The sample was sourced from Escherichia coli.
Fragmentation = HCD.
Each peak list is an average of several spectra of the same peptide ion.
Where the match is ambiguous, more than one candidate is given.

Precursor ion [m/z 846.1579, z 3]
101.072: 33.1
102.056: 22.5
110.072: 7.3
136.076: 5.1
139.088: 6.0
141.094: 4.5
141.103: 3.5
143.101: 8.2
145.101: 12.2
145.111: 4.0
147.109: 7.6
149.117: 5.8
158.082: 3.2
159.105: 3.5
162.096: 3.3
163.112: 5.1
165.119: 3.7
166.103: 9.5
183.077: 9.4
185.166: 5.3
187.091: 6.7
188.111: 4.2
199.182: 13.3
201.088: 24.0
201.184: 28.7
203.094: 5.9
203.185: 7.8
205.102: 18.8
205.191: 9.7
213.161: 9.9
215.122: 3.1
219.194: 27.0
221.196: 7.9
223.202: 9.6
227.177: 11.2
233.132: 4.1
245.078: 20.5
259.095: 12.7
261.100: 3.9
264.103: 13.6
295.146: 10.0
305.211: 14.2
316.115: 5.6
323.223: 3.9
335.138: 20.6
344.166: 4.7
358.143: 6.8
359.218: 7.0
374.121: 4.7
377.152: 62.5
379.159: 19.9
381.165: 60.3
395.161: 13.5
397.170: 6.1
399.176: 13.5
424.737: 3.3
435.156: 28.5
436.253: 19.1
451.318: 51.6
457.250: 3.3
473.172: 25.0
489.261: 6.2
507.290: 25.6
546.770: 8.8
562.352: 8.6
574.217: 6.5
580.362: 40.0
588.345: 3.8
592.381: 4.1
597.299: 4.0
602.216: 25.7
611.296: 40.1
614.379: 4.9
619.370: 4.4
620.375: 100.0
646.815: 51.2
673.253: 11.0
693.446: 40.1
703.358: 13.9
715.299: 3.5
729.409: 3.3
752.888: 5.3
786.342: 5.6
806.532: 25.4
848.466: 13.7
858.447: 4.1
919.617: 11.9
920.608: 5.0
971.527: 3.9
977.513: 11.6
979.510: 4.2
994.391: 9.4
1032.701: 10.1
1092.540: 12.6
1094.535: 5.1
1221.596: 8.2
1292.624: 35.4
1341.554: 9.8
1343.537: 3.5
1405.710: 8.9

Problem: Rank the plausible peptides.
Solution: (itraq8)-MALPMEDEALVLLLIEK(itraq8), very strong

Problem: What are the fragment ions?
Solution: immonium E (102.056), tag ion (305.211), int. DEA (316.115), int. PME (358.143), int. EDE (374.121), b1 (436.253), y1 (451.318), int. PMED (473.172), b2 (507.290), y2-H2O (562.352), y2 (580.362), a3 (592.381), int. PMEDE (602.216), b3 (620.375), int. PMEDEA (673.253), y3 (693.446), y4 (806.532), b5 (848.466), y5 (919.617), y5 M+1 (920.608), b6 (977.513), y6 (1032.701), b7 (1092.540), b8 (1221.596), b9 (1292.624), b10 (1405.710)

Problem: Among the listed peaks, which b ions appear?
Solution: b1, b2, b3, b5, b6, b7, b8, b9 and b10.